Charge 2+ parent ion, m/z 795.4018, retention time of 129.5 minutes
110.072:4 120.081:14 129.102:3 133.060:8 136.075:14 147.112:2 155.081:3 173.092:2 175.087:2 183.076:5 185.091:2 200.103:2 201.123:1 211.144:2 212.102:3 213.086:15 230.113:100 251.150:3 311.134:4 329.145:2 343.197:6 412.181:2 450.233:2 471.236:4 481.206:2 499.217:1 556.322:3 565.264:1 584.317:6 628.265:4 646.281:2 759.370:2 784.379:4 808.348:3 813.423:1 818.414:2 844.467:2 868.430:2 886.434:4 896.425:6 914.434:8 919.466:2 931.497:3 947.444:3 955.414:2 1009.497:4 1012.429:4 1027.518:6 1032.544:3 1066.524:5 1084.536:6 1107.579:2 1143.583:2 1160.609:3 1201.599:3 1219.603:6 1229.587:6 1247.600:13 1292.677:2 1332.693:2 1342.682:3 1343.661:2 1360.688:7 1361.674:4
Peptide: EAQTSFLHLGYLPN [99%]
Elemental formula: C73H108N18O22
Precursor error: +0.3 ppm
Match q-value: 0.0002
Source protein: ATP-dependent RNA helicase DDX1 (Ddx1, Q91VR5)
Observed mass: 1588.789 Da
Residues whose order the peaks leave open: E1-Q3, S5-L7
Assigned peaks: 133.06 y1+; 230.11 y2+; 343.20 y3+; 813.42 y7+; 1160.61 y10+; 329.15 b3+; 914.43 b8+; 1027.52 b9+; 1084.54 b10+; 1247.60 b11+; 1360.69 b12+; 212.10 y2-H2O+; 213.09 y2-NH3+; 1143.58 y10-NH3+; 183.08 b2-H2O+; 311.13 b3-H2O+; 412.18 b4-H2O+; 499.22 b5-H2O+; 646.28 b6-H2O+; 759.37 b7-H2O+; 896.43 b8-H2O+; 1066.52 b10-H2O+; 1229.59 b11-H2O+; 1342.68 b12-H2O+; 1343.66 b12-NH3+; 173.09 a2+; 886.43 a8+; 1219.60 a11+; 1332.69 a12+; 200.10 int(AQ); 211.14 int(LP); 251.15 int(LH); 471.24 int(HLGY); 110.07 Imm-H; 120.08 Imm-F; 136.08 Imm-Y

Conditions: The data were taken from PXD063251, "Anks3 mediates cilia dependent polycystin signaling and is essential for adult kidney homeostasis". Sample: Mus musculus. Sample details: strain: Pkd1 flox/flox; Pax8rtTA; TetOCre; material: primary kidney cell culture; extract: anti-Anks3 immunoprecipitate, 75 kDa gel band. Proteolysis was carried out with trypsin. The instrument used was Q Exactive Plus.